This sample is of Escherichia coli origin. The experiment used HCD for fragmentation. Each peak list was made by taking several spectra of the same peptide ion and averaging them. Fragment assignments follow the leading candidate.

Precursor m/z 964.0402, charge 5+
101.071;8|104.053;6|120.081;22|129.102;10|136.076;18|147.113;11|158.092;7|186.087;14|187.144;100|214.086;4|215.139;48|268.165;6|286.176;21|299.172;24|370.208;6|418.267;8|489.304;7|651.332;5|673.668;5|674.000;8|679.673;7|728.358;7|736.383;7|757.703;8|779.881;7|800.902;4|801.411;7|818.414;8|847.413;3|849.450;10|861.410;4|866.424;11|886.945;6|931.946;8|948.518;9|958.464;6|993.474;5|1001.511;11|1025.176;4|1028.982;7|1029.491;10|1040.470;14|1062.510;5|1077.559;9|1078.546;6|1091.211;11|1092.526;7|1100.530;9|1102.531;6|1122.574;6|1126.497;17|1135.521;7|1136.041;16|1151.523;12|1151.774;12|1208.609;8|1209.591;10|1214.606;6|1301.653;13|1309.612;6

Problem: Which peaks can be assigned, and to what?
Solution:
101.071 → immonium Q
104.053 → immonium M
120.081 → immonium F
129.102 → y1-H2O
136.076 → immonium Y
147.113 → y1
187.144 → a2
215.139 → b2
268.165 → b3-H2O
286.176 → b3
418.267 → y4
489.304 → y5
651.332 → y12++
679.673 → b18+++
736.383 → y14++
757.703 → b20+++
800.902 → y15++
801.411 → y15++ 13C
818.414 → b15++
849.450 → y8
866.424 → y16++
886.945 → b16++
931.946 → y17++
948.518 → y9
1040.470 → y19++
1077.559 → y10
1078.546 → y10 13C
1100.530 → b19++
1126.497 → y21++
1136.041 → b20++
1209.591 → b21++
1301.653 → y12

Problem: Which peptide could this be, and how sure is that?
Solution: {"TLAAQFNRPGHDIVDHYTYAFM[Oxidation]GDGC[Carbamidomethyl]MMEGISHEVC[Carbamidomethyl]SLAGTLK": "high"}